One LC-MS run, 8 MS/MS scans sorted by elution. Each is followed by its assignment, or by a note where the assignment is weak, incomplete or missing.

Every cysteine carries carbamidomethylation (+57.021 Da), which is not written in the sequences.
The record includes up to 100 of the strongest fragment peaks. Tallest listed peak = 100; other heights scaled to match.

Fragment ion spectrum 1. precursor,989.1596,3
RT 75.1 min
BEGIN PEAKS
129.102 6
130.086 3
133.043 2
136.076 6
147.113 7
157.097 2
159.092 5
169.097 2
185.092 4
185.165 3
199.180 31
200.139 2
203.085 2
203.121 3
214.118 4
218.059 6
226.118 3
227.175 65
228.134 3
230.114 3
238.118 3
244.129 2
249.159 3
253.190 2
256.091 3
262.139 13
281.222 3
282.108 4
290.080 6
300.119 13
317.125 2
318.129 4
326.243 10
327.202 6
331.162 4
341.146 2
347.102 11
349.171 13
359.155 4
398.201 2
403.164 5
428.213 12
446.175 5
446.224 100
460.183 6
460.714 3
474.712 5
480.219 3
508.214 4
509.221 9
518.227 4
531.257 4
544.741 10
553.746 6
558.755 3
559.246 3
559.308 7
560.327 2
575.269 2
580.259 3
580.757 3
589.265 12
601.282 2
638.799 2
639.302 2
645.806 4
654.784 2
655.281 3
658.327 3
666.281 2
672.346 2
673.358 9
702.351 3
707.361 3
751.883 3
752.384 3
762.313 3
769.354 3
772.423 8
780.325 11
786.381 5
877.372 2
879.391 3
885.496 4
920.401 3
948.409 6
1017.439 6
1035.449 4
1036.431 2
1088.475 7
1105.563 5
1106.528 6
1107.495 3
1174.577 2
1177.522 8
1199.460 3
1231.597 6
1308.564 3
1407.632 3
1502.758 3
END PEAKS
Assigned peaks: 129.10 y1-H2O+; 130.09 y1-NH3+; 133.04 C(cam) immonium; 147.11 y1+; 157.10 int(VG); 169.10 int(PA); 185.09 int(PS); 199.18 a2+; 200.14 int(NI-CO); 203.09 int(AM); 214.12 int(VN); 218.06 int(GC); 227.18 b2+; 228.13 int(NI); 230.11 int(ASA); 244.13 y2-H2O+; 262.14 y2+; 282.11 int(PDS-H2O); 290.08 int(CE); 300.12 int(PDS); 326.24 b3+; 327.20 int(IVN); 331.16 y3-H2O+; 347.10 int(GCE); 349.17 y3+; 398.20 int(PASAA); 403.16 int(CEI); 428.21 y4-H2O+; 446.22 y4+; 460.18 int(GCEI); 508.21 int(PDSAH); 509.22 int(PDSAH) isotope; 559.31 y5+; 707.36 b15-H2O++; 751.88 b16++; 752.38 b16++ isotope; 772.42 y7+; 885.50 y8+; 1105.56 b11+; 1174.58 y10+; 1231.60 y11+; 1502.76 b16+
Match: ILVPDSAHGTNPASAAMVGCEIVNIPSDK at M+2
Estimated confidence: 99%
Taxon: Treponema denticola

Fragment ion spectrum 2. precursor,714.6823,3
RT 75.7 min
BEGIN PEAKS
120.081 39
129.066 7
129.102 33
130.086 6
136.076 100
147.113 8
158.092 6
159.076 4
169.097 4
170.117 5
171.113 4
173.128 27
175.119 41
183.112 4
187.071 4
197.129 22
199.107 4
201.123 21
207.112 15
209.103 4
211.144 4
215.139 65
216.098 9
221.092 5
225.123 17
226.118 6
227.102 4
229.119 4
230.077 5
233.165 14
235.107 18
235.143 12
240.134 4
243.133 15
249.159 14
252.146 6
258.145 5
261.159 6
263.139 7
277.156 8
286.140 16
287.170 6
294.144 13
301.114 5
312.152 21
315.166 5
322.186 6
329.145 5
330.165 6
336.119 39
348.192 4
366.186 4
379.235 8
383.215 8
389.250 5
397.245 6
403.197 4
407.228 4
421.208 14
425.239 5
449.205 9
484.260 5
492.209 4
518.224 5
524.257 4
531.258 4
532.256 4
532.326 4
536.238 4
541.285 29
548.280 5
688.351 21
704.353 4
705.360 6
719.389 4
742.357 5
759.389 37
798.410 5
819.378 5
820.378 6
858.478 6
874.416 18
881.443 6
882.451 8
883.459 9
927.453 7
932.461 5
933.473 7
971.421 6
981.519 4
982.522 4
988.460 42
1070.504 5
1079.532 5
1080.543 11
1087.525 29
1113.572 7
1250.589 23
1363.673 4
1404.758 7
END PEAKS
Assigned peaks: 120.08 F immonium; 136.08 Y immonium; 158.09 y1-NH3+; 159.08 int(GT); 173.13 int(LS-CO); 175.12 y1+; 183.11 int(LS-H2O); 187.07 int(DA); 201.12 int(LS); 209.10 int(AH); 215.14 a2+; 221.09 int(YG); 225.12 b2-H2O+; 229.12 int(DI); 230.08 int(ND); 235.14 int(YV-CO); 243.13 b2+; 249.16 int(LY-CO); 263.14 int(YV); 277.16 int(LY); 286.14 int(GDI); 301.11 int(NDA); 312.15 b3-H2O+; 329.15 int(VND); 330.17 b3+; 336.12 int(YGD); 366.19 y3-NH3+; 383.22 y3+; 421.21 int(SLYG); 425.24 b4-H2O+; 449.21 int(LYGD); 484.26 y4+; 492.21 int(YVND); 524.26 y5-NH3+; 541.29 y5+; 688.35 y6+; 742.36 y7-NH3+; 759.39 y7+; 874.42 y8+; 988.46 y9+; 1070.50 y10-NH3+; 1087.53 y10+; 1250.59 y11+; 1363.67 y12+
Match: ELSLYGDIYVNDAFGTAHR at M+1
Estimated confidence: 99%
Taxon: Treponema denticola

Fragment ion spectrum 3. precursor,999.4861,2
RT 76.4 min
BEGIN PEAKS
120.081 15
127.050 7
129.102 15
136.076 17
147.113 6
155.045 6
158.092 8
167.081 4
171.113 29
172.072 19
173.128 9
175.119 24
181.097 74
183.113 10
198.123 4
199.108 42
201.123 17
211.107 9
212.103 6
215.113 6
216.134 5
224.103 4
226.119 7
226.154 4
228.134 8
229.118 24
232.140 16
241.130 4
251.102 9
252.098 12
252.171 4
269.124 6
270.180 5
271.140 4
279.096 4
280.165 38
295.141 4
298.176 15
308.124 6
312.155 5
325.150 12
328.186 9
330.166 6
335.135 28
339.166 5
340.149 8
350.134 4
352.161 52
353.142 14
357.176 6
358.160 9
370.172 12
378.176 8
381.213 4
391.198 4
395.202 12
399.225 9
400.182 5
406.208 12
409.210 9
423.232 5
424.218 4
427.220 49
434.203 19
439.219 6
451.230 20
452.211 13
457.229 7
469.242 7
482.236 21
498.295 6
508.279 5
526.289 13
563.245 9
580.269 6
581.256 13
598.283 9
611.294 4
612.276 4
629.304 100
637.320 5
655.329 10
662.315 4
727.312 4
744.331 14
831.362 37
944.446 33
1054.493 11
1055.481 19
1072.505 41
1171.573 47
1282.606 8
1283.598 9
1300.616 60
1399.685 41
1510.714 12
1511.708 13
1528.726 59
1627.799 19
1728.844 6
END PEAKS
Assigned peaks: 120.08 F immonium; 136.08 Y immonium; 155.05 b2-NH3+; 158.09 y1-NH3+; 171.11 int(PT-CO); 172.07 b2+; 173.13 int(TV-CO); 175.12 y1+; 181.10 int(PT-H2O); 183.11 int(TV-H2O); 199.11 int(PT); 201.12 int(TV); 211.11 int(VE-H2O); 212.10 int(NP); 215.11 y2-NH3+; 228.13 int(VQ); 229.12 int(VE); 232.14 y2+; 241.13 a3+; 251.10 int(SY); 252.10 b3-NH3+; 269.12 b3+; 280.17 int(PTV-H2O); 298.18 int(PTV); 308.12 int(SYG); 312.16 int(TVE-H2O); 328.19 int(VEV); 330.17 int(TVE); 339.17 int(EVQ-H2O); 340.15 int(EVE-H2O); 350.13 int(SDF); 352.16 b4-H2O+; 353.14 b4-NH3+; 357.18 int(EVQ); 358.16 int(EVE); 370.17 b4+; 378.18 y3-NH3+; 395.20 y3+; 427.22 int(PTVE); 451.23 b5-H2O+; 452.21 b5-NH3+; 457.23 int(VEVE); 469.24 b5+; 482.24 y4+; 526.29 int(PTVEV); 580.27 b6-H2O+; 581.26 b6-NH3+; 598.28 b6+; 611.29 y5-H2O+; 612.28 y5-NH3+; 629.30 y5+; 655.33 int(PTVEVE); 744.33 y6+; 831.36 y7+; 944.45 y8+; 1054.49 y9-H2O+; 1055.48 y9-NH3+; 1072.51 y9+; 1171.57 y10+; 1282.61 y11-H2O+; 1283.60 y11-NH3+; 1300.62 y11+; 1399.69 y12+; 1510.71 y13-H2O+; 1511.71 y13-NH3+; 1528.73 y13+; 1627.80 y14+; 1728.84 y15+
Match: GNPTVEVEVQLSDFSYGR at M+1
Estimated confidence: 99%
Taxon: Treponema denticola

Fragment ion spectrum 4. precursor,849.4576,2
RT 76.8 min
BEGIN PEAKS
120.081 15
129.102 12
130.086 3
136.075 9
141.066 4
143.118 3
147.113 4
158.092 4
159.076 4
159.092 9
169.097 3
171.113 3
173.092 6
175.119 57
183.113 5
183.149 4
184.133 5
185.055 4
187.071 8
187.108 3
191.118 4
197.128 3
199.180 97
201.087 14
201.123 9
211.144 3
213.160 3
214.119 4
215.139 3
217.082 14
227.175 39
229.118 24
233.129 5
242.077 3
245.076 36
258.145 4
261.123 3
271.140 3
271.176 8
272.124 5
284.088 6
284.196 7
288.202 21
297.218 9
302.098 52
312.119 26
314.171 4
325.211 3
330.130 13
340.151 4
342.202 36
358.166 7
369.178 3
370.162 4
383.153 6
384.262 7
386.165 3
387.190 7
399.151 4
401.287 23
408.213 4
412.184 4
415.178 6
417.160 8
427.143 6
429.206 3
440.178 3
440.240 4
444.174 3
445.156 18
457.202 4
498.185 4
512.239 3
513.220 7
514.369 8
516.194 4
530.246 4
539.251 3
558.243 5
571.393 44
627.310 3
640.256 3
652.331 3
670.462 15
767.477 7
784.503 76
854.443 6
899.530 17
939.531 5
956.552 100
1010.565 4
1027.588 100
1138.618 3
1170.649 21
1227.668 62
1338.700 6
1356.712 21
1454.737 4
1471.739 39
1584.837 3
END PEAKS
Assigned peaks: 143.12 int(GL-CO); 158.09 y1-NH3+; 159.08 int(EG-CO); 171.11 int(GL); 173.09 int(GE(+14.02)-CO); 175.12 y1+; 187.07 int(EG); 199.18 a2+; 201.09 int(GE(+14.02)); 201.12 int(LD-CO); 214.12 int(NV); 217.08 int(DE-CO); 227.18 b2+; 229.12 int(LD); 245.08 int(DE); 271.14 int(NVG); 271.18 y2-NH3+; 272.12 int(GE(+14.02)A); 284.09 int(DEG-H2O); 284.20 int(GLL); 288.20 y2+; 302.10 int(DEG); 312.12 int(EGE(+14.02)-H2O); 330.13 int(EGE(+14.02)); 342.20 b3+; 384.26 y3-NH3+; 386.17 int(GDNV); 401.29 y3+; 445.16 int(DEGE(+14.02)); 514.37 y4+; 571.39 y5+; 670.46 y6+; 767.48 y7-NH3+; 784.50 y7+; 899.53 y8+; 939.53 y9-NH3+; 956.55 y9+; 1010.57 y10-NH3+; 1027.59 y10+; 1170.65 y11+; 1227.67 y12+; 1338.70 y13-H2O+; 1356.71 y13+; 1471.74 y14+
Match: LLDEGE(+14.02)AGDNVGLLLR
Estimated confidence: 90%
Taxon: Treponema denticola

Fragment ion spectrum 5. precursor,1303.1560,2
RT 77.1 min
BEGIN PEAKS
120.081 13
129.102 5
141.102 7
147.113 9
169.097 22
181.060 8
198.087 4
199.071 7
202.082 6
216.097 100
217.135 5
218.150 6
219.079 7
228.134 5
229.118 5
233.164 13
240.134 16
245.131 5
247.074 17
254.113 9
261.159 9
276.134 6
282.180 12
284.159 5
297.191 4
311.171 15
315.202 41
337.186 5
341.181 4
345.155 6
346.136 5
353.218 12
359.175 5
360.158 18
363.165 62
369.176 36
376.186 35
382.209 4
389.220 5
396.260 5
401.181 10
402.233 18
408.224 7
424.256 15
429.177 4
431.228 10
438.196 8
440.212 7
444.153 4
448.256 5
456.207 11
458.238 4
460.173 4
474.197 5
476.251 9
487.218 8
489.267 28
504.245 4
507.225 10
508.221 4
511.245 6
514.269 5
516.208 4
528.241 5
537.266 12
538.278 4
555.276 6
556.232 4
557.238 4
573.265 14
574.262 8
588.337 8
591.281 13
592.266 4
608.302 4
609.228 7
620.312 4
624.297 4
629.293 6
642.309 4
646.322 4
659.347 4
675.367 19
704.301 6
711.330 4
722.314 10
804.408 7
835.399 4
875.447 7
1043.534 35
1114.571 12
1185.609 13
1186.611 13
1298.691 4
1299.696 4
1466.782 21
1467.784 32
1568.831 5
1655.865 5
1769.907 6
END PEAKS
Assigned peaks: 120.08 F immonium; 129.10 y1-H2O+; 141.10 int(PA-CO); 147.11 y1+; 169.10 int(PA); 198.09 b2-H2O+; 199.07 b2-NH3+; 202.08 int(NS); 216.10 b2+; 217.14 int(ML-CO); 218.15 y2+; 219.08 int(DM-CO); 228.13 int(LN); 229.12 int(ID); 233.16 int(FI-CO); 240.13 int(AAP); 245.13 int(ML); 247.07 int(DM); 261.16 int(FI); 276.13 int(QF); 282.18 int(PAI); 297.19 y3-H2O+; 311.17 int(AAPA); 315.20 y3+; 345.16 b3-H2O+; 346.14 b3-NH3+; 353.22 int(PAIA); 359.18 int(MLN); 360.16 int(IDM); 363.17 b3+; 369.18 int(PAAE); 376.19 int(FID); 389.22 int(QFI); 402.23 y4+; 424.26 int(PAIAA); 448.26 a4+; 456.21 int(PAAES); 458.24 b4-H2O+; 476.25 b4+; 489.27 y5+; 504.25 int(QFID); 507.23 int(FIDM); 555.28 int(PAAESV); 573.27 b5-H2O+; 588.34 y6+; 591.28 b5+; 675.37 y7+; 704.30 b6-H2O+; 722.31 b6+; 804.41 y8+; 835.40 b7+; 875.45 y9+; 1043.53 y11+; 1114.57 y12+; 1185.61 y13+; 1186.61 y13+ isotope; 1298.69 y14+; 1299.70 y14+ isotope; 1466.78 y16+; 1467.78 y16+ isotope
Match: SQFIDMLNSTPAIAAPAAESVSSPAK at M+2
Estimated confidence: 75%
Competing matches: SQFIDMLN(+0.98)STPAIAAPAAESVSSPAK at M+1, probability 20%
A deamidated peptide is hard to tell from a heavier isotope of the unmodified one.
Taxon: Treponema denticola

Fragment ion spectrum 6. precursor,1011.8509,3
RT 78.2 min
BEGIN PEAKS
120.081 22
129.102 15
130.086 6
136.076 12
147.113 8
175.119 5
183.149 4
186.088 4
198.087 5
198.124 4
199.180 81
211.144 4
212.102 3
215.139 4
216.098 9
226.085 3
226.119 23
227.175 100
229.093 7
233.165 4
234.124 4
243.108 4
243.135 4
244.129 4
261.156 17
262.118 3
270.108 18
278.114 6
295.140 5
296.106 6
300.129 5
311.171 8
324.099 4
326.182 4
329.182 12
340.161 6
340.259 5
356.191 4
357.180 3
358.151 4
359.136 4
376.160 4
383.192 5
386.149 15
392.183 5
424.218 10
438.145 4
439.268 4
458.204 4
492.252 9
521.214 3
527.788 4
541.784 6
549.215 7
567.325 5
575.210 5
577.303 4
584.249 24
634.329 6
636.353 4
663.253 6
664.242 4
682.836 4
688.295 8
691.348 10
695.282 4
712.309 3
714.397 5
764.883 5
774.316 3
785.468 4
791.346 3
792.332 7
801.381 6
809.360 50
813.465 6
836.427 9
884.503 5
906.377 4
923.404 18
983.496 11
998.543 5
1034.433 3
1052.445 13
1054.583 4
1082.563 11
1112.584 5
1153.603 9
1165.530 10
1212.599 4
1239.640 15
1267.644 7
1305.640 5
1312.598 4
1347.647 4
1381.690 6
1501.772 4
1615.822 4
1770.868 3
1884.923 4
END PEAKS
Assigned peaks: 120.08 F immonium; 129.10 y1-H2O+; 130.09 y1-NH3+; 136.08 Y immonium; 147.11 y1+; 183.15 int(LP-CO); 186.09 int(AN); 198.12 int(PQ-CO); 199.18 a2+; 211.14 int(LP); 212.10 int(NP); 215.14 int(LE-CO); 226.12 int(PQ); 227.18 b2+; 229.09 int(NN); 234.12 int(NF-CO); 243.14 int(LE); 244.13 y2-NH3+; 261.16 y2+; 262.12 int(NF); 270.11 int(PGD); 278.11 int(YN); 296.11 int(CY-CO); 300.13 int(ANN); 324.10 int(CY); 340.16 int(NPQ); 340.26 b3+; 376.16 int(NNF); 383.19 int(LPGD); 386.15 int(PQC); 424.22 y3+; 438.15 int(CYN); 549.22 int(PQCY); 567.33 int(PLRAE); 584.25 y4+; 663.25 int(PQCYN); 695.28 y5-NH3+; 712.31 y5+; 714.40 int(PLRAEF); 792.33 y6-NH3+; 809.36 y6+; 906.38 y7-NH3+; 923.40 y7+; 1034.43 y8-H2O+; 1052.45 y8+; 1112.58 b20++; 1165.53 y9+; 1212.60 y20++; 1312.60 y10+
Match: ILLPGDPLRAEFVANNFLENPQCYNK at M+1
Estimated confidence: 98%
Taxon: Treponema denticola

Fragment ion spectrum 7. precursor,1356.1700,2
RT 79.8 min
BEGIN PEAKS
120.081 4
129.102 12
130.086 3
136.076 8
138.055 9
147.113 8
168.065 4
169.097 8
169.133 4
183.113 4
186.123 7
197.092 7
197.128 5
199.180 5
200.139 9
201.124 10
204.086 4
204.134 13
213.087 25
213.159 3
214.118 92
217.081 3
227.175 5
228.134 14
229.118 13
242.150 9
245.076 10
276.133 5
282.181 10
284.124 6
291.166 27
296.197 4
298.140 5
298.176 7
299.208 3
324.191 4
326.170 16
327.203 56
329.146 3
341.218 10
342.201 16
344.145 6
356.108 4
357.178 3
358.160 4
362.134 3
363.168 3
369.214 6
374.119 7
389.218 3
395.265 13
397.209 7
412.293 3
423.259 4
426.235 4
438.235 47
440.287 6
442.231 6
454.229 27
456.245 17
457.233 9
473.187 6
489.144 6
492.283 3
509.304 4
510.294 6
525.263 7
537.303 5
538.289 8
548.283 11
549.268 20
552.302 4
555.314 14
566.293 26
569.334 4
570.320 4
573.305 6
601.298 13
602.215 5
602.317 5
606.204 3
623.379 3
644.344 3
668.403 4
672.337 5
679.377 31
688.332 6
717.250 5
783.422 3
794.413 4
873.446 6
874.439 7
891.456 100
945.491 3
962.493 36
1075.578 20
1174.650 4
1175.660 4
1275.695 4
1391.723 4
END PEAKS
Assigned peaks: 120.08 F immonium; 129.10 y1-H2O+; 130.09 y1-NH3+; 136.08 Y immonium; 147.11 y1+; 169.10 int(AP); 183.11 int(TV-H2O); 186.12 a2+; 197.09 b2-NH3+; 199.18 int(LL-CO); 200.14 int(NL-CO); 201.12 int(TV); 204.13 y2+; 213.09 int(PD); 213.16 int(VL); 214.12 b2+; 217.08 int(DT); 227.18 int(LL); 228.13 int(NL); 229.12 int(LD); 242.15 int(IQ); 245.08 int(DE); 276.13 int(QF); 282.18 int(LAP); 284.12 int(APD); 291.17 y3+; 299.21 a3+; 326.17 int(PDI); 327.20 b3+; 341.22 int(NLL); 342.20 int(LLD); 344.15 int(DLD); 356.11 int(DEE-H2O); 357.18 int(DIQ); 358.16 int(LDE); 363.17 int(QFS); 374.12 int(DEE); 389.22 int(IQF); 397.21 int(LAPD); 412.29 a4+; 423.26 b4-NH3+; 438.24 y4+; 440.29 b4+; 454.23 int(PDIQ); 456.25 int(NLLD); 473.19 int(DLDE); 489.14 int(DEED); 537.30 b5-H2O+; 538.29 b5-NH3+; 548.28 y5-H2O+; 549.27 y5-NH3+; 555.31 b5+; 566.29 y5+; 601.30 int(PDIQF); 668.40 b6+; 679.38 y6+; 688.33 int(PDIQFS); 783.42 b7+; 873.45 y8-H2O+; 891.46 y8+; 962.49 y9+; 1075.58 y10+; 1174.65 y11+; 1175.66 y11+ isotope; 1275.70 y12+
Match: VNLLDLDEEDYDTVLAPDIQFSGK at M+2
Estimated confidence: 99%
Taxon: Treponema denticola

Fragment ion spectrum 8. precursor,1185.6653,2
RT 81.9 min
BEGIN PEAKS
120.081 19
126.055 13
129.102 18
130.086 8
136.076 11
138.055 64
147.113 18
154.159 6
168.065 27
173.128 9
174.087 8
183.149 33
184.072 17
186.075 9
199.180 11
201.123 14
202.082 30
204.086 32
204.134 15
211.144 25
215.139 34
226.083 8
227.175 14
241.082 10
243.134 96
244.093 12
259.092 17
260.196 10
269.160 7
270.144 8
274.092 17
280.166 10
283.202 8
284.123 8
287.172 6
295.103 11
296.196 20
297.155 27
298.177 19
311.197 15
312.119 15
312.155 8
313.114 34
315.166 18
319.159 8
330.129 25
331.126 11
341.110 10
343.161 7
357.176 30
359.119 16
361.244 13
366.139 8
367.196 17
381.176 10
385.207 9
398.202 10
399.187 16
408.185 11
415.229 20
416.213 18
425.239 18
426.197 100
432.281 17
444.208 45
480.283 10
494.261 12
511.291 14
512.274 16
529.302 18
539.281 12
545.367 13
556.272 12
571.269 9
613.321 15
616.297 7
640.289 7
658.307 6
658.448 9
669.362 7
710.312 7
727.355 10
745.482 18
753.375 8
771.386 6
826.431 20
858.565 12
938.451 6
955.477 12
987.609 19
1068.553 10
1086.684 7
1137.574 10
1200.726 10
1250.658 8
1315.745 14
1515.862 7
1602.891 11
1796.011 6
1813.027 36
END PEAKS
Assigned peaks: 129.10 y1-H2O+; 130.09 y1-NH3+; 147.11 y1+; 215.14 a2+; 243.13 b2+; 260.20 y2+; 280.17 int(SIP-H2O); 297.16 int(NSI-H2O); 298.18 int(SIP); 313.11 int(ENS-H2O); 315.17 int(NSI); 331.13 int(ENS); 343.16 int(IDN); 357.18 b3+; 361.24 y3+; 385.21 int(PLSS); 416.21 a4+; 426.20 b4-H2O+; 432.28 y4+; 444.21 b4+; 539.28 b5-H2O+; 545.37 y5+; 613.32 int(PLSSID); 658.45 y6+; 745.48 y7+; 858.57 y8+; 987.61 y9+; 1086.68 y10+; 1200.73 y11+; 1315.75 y12+; 1515.86 y14+; 1602.89 y15+; 1796.01 y17-NH3+; 1813.03 y17+
Match: LENSIPLSSIDNVELSLLATIK at M+1
Estimated confidence: 99%
Taxon: Treponema denticola

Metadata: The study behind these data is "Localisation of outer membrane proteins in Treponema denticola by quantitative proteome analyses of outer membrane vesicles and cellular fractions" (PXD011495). The sample under study is from Treponema denticola ATCC 35405. The digesting enzyme was trypsin. Instrument | Q Exactive.